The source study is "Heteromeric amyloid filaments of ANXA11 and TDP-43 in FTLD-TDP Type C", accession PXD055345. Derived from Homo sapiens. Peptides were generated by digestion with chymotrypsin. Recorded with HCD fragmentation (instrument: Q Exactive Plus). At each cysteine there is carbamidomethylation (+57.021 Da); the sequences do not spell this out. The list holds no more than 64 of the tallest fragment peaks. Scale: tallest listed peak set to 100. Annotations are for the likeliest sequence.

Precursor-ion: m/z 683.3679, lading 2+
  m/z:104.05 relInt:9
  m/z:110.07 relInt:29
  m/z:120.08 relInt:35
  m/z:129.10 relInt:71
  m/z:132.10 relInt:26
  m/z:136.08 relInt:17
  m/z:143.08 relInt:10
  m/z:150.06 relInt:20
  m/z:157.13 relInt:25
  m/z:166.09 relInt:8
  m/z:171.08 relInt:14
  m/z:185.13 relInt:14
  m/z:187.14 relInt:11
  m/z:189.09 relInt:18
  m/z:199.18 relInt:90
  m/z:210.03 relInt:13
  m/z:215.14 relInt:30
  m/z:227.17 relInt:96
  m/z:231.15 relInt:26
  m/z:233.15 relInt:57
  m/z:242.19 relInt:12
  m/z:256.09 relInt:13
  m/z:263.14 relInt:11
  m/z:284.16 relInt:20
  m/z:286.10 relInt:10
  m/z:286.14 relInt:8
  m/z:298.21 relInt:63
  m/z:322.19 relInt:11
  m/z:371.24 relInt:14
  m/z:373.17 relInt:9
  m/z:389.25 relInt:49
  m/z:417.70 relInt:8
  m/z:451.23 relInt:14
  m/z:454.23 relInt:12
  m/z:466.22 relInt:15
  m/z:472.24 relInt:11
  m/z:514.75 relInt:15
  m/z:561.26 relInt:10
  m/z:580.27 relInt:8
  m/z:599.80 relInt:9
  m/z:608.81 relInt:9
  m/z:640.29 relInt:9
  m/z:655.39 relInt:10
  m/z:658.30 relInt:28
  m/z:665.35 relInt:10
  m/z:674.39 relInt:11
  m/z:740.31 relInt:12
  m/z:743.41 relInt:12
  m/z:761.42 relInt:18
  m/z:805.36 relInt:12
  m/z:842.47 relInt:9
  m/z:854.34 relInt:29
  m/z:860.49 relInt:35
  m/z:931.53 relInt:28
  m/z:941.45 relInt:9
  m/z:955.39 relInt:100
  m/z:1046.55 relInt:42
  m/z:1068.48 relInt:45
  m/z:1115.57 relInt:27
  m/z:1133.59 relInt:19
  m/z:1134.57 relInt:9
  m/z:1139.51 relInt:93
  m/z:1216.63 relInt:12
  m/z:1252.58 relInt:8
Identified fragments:
120.08,Imm-F
132.10,y_1
215.14,y_2-H2O
233.15,y_2
242.19,b_2
286.14,int PTS
371.24,b_3-H2O
373.17,int PTSS
389.25,b_3
472.24,int PTSSV
608.81,b_12-H2O^2+
674.39,b_6
743.41,b_7-H2O
761.42,b_7
842.47,b_8-H2O
860.49,b_8
931.53,b_9
1046.55,b_10
1115.57,b_11-H2O
1133.59,b_11
1216.63,b_12-H2O
Peptide: KLFPTSSVADSTL
Posterior probability: 0.99
Molecular formula: C61H100N14O21
Theoretical neutral mass: 1364.7187 Da
Share of listed intensity explained: 31%
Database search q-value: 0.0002
Source protein: Regulating synaptic membrane exocytosis protein 3 (RIMS3, Q9UJD0)
Residues: 275-287
Taxon: Homo sapiens
Order taken from the database: K1-L2, P4-S6